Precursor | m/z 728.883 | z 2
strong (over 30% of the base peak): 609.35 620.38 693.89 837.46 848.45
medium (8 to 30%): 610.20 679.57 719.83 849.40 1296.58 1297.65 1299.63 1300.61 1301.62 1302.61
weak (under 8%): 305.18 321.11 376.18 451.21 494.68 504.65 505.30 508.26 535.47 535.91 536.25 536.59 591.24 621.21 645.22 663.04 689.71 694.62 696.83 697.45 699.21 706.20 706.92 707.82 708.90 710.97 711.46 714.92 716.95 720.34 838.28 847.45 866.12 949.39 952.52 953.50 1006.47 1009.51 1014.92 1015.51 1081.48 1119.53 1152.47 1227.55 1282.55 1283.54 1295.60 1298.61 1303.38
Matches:
- [+304.2071]-AEDLDTGLYR (confidence 0.99)
Mods: a TMTpro tag on the N-terminus
Elemental formula: C57[13C]7H102N14[15N]2O22
Calculated monoisotopic mass: 1455.7530 Da
Intensity explained: 55%
Protein match: Adenylate cyclase (KY5_4103c, A0A291QBN7)
Location: 107-116
Organism: Streptomyces formicae
Precursor neutral mass: 1455.751 Da
Order taken from the database: L4-D5, Y9-R10
Fragment annotation: y5 2+ (305.18), y2-NH3 (321.11), b1 (376.18), y3 (451.21), b2 (505.30), y4 (508.26), y5-H2O (591.24), y5 (609.35), y5 isotope (610.20), b3 (620.38), b3 isotope (621.21), p-H2O 2+ (719.83), y7 (837.46), y7 isotope (838.28), b5 (848.45), b5 isotope (849.40), y8 (952.52), y8 isotope (953.50), b7 (1006.47), y9 (1081.48), b8 (1119.53)

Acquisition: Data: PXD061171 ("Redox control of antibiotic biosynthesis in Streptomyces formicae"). Species sampled: Streptomyces formicae. Biomass from SFM agar (5 days, cellophane) lysed in SDS, chloroform/methanol precipitation, trypsin digestion in SDC, TMT16plex labelling, pooled, high-pH reversed-phase fractionation, LC-MS/MS on Orbitrap Eclipse. Sample conditions: material: whole-cell biomass; medium: SFM agar; time: 5 days growth. Digested with trypsin. Spectra were acquired by CID fragmentation; the instrument was Orbitrap Eclipse. Fragment m/z values are accurate only to about 0.5.